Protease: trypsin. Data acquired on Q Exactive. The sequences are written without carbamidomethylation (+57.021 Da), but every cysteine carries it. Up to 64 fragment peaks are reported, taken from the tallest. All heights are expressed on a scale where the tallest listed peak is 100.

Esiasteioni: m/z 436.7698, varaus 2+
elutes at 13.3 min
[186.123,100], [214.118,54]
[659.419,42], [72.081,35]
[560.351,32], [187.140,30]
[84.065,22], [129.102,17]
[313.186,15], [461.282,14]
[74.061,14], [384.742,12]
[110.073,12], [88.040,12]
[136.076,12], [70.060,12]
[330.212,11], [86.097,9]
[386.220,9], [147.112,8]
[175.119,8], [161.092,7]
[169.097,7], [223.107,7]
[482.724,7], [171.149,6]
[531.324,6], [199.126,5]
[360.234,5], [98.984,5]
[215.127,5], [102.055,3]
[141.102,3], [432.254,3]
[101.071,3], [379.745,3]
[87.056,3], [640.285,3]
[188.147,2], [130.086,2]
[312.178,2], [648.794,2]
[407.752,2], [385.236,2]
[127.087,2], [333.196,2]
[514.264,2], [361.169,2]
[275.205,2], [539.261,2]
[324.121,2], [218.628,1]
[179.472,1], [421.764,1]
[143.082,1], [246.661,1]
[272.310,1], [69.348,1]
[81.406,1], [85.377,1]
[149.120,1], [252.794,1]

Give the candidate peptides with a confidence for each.
NVVVTGRK
Match probability: 0.99

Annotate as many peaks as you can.
imm(V) (72.081); imm(T) (74.061); a1 (87.056); y1-18 (129.102); y1-17 (130.086); y1 (147.112); a2 (186.123); b2 (214.118); b3 (313.186); y6^2 (330.212); y3 (360.234); y7^2 (379.745); y4 (461.282); y5 (560.351); y6 (659.419)

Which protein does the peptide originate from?
Nucleoside diphosphate kinase (GSMUA_348580.1, A0A804K6V9, Musa acuminata), residues 79 to 86 (shared; other genes: 2).

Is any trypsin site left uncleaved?
Yes, 1; the enzyme did not cut after R7.

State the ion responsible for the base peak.
What appears at m/z 186.123 is a2, namely the first 2 residues (NV), charge 1+, minus CO.